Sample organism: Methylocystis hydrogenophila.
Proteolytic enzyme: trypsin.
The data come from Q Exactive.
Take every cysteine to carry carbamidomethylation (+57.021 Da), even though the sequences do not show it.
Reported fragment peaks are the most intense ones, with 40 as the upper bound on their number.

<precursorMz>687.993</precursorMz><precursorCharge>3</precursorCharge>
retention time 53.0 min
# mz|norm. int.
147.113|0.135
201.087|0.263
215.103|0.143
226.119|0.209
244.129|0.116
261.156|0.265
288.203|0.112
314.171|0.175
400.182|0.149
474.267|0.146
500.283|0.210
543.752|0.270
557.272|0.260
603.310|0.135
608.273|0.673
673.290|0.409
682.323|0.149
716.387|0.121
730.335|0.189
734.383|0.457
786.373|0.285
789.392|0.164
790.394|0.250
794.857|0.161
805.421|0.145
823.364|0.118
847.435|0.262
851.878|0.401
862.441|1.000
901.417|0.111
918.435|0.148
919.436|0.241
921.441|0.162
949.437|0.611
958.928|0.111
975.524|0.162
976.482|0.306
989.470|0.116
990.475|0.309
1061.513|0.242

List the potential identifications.
TREGNDLYHEMIEGGVNK
Confidence: very strong

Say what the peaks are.
147.113 [y1] | 244.129 [y2-NH3] | 261.156 [y2] | 400.182 [internal GNDL] | 474.267 [y5] | 543.752 [b9++] | 557.272 [y10++] | 603.310 [y6] | 608.273 [b10++] | 673.290 [b6] | 682.323 [p-NH3+++] | 716.387 [y7] | 730.335 [b12++] | 786.373 [b7] | 794.857 [b13++] | 823.364 [b14++] | 847.435 [y8] | 851.878 [b15++] | 901.417 [b16++] | 921.441 [a8] | 949.437 [b8] | 976.482 [y9]

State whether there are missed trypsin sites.
Number missed: 1, directly after R2.